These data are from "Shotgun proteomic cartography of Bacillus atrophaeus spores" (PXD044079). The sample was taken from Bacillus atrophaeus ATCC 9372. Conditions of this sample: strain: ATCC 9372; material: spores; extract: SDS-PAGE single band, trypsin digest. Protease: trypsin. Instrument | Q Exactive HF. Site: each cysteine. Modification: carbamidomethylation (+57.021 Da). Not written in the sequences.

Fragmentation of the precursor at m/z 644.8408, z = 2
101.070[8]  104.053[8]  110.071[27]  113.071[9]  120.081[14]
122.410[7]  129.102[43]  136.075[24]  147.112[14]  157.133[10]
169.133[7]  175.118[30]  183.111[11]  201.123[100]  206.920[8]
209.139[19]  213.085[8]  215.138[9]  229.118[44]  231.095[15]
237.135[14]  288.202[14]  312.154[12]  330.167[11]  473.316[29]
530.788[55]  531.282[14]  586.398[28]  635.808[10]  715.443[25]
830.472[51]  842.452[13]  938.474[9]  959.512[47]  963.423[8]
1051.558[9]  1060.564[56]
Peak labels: y1 175.118 | a2 201.123 | int. TE-18 213.085 | int. LT 215.138 | b2 229.118 | int. TE 231.095 | y2 288.202 | b3-18 312.154 | b3 330.167 | y4 473.316 | y9^2 530.788 | y5 586.398 | y6 715.443 | y7 830.472 | y8 959.512 | y9 1060.564
Possible identities: {"DLTEDELGKIR": "very strong"}
Modified residues: none
Molecular formula: C54H93N15O21
Precursor mass error: +0.0 ppm
Cleavages seen: 8 of 10
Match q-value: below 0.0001